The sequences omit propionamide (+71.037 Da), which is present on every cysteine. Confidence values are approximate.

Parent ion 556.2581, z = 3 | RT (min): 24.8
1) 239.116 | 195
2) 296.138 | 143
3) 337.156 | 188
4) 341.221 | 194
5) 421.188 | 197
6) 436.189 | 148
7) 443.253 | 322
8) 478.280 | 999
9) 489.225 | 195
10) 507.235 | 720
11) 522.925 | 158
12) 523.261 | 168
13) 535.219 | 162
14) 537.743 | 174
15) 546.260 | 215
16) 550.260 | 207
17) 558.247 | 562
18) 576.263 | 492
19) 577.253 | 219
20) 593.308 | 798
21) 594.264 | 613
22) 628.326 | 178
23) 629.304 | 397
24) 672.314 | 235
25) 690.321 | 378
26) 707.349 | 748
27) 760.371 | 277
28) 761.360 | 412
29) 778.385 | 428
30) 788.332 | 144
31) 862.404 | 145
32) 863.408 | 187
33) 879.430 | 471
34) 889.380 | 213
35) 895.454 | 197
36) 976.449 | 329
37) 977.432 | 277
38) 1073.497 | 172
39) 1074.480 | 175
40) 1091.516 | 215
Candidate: HTGPNS(-h2o)PDTANDGFVR [0.80] or another sequence or form [0.20]
Neutral mass: 1665.752 Da
Assignments:
m/z 478.280: y4
m/z 593.308: y5
m/z 707.349: y6
m/z 778.385: y7
m/z 879.430: y8
m/z 1091.516: y10
m/z 546.260: y10^2+
m/z 239.116: b2
m/z 296.138: b3
m/z 507.235: b5
m/z 576.263: b6
m/z 337.156: b7^2+
m/z 788.332: b8
m/z 889.380: b9
m/z 1074.480: b11
m/z 537.743: b11^2+
m/z 690.321: y6-NH3
m/z 760.371: y7-H2O
m/z 761.360: y7-NH3
m/z 862.404: y8-NH3
m/z 976.449: y9-H2O
m/z 977.432: y9-NH3
m/z 1073.497: y10-H2O
m/z 489.225: b5-H2O
m/z 558.247: b6-H2O
m/z 436.189: b9-H2O^2+
m/z 550.260: p-H2O^3+

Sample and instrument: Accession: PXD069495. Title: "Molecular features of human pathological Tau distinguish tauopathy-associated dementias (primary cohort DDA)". Taxonomy: Homo sapiens. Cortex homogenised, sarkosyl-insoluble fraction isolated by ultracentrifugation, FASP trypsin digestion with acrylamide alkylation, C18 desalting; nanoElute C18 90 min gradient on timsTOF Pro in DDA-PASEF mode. Digestion was done with trypsin. The instrument was timsTOF Pro.